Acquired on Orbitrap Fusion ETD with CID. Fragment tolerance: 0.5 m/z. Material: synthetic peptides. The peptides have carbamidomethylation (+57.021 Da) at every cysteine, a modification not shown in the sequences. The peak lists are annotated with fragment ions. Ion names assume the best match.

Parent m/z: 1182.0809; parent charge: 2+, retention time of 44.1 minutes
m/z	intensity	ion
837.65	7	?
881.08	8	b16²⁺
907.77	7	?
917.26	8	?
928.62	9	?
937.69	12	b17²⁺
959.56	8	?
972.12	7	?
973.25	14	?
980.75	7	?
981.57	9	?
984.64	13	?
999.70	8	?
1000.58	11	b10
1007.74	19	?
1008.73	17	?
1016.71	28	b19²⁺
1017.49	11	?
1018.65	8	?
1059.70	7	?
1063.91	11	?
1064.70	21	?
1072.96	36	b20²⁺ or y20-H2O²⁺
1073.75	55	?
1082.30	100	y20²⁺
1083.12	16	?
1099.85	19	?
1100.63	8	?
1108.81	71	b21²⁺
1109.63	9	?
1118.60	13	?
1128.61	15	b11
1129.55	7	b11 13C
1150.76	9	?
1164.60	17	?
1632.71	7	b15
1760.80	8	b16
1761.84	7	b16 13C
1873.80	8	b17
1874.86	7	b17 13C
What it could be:
#1 AEPGQPVHALQGCTWQLSALAE - 0.99
Modifications: only the fixed ones; Formula: C103H159N29O33S; Theoretical neutral mass: 2362.1376 Da; Precursor error: +4.1 ppm; Backbone bonds with an ion: 8 of 21; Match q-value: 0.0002